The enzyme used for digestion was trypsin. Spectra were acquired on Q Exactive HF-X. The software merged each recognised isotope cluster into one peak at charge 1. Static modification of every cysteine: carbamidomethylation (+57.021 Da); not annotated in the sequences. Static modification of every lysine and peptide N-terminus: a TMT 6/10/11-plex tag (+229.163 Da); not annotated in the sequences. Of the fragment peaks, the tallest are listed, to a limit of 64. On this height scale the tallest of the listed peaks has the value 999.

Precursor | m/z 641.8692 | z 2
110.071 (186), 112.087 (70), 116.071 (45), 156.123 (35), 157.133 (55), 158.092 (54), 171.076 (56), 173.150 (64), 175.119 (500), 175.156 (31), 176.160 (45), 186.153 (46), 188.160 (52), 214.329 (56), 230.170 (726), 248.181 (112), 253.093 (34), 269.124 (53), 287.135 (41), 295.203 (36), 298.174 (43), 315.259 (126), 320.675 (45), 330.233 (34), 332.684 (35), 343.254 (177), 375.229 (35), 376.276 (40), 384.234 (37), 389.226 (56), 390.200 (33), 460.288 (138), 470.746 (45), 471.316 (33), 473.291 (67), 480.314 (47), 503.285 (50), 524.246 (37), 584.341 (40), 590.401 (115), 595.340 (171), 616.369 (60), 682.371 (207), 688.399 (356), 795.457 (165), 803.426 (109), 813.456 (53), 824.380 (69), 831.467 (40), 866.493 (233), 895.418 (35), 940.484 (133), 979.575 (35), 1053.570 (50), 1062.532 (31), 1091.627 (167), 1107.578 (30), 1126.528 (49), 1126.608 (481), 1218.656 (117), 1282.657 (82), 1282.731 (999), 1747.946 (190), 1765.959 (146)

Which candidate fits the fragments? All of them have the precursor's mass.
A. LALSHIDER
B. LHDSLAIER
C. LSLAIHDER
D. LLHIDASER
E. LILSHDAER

B, which is LHDSLAIER. The number of matched b and y ions is 5 for A, 12 for B, 5 for C, 5 for D and 5 for E.

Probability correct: 99%
Fragment matches:
H immonium: 110.07
R-NH3 immonium: 112.09
y1-NH3: 158.09
y1: 175.12
intact tag: 230.17
y2-NH3: 287.14
a1: 315.26
b4-H2O++: 332.68
b1: 343.25
b5-H2O++: 389.23
y8++: 470.75
b2: 480.31
y5-NH3: 584.34
b3: 595.34
b4: 682.37
y6: 688.40
b5: 795.46
y7: 803.43
b6: 866.49
y8: 940.48
b7: 979.58
parent: 1282.73